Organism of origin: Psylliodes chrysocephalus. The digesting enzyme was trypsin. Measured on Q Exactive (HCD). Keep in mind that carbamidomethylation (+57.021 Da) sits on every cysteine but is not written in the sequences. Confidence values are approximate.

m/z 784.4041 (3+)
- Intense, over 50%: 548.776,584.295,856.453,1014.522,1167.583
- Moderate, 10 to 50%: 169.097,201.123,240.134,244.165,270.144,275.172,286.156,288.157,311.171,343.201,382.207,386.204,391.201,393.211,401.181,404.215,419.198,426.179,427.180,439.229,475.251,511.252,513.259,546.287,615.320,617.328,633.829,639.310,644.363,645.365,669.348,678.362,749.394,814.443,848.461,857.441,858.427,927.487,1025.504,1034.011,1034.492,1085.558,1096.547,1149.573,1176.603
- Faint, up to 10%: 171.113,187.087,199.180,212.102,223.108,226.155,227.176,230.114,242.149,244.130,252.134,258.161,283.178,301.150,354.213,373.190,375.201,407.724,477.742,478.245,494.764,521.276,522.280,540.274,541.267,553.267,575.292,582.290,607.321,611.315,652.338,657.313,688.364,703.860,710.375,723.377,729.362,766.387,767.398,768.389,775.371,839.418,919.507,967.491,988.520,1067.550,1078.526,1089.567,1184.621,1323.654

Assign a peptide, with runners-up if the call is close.
LSSMPVGGGAPAAAVASAAPAAAAEQK, 99%

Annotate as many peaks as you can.
169.097 int(AP)
171.113 int(AV)
201.123 b2
212.102 int(ASA-H2O)
230.114 int(ASA)
240.134 int(APA)
242.149 int(AAV)
270.144 b3-H2O
275.172 y2
288.157 b3
301.150 int(ASAA)
311.171 int(PVGG)
382.207 int(PAAAA)
386.204 y3-H2O
391.201 a4
393.211 y8²⁺
401.181 b4-H2O
404.215 y3
419.198 b4
439.229 int(PVGGGA)
475.251 y4
511.252 int(PAAAAE)
546.287 y5
615.320 b6
617.328 y6
688.364 y7
729.362 b8
767.398 y8-H2O
768.389 y8-NH3
839.418 b10-H2O
856.453 y9
927.487 y10
1014.522 y11
1025.504 b12
1067.550 y12-H2O
1078.526 b13-H2O
1085.558 y12
1096.547 b13
1149.573 b14-H2O
1167.583 b14
1184.621 y13

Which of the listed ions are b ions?
b2, b3, b4, b6, b8, b12, b13 and b14.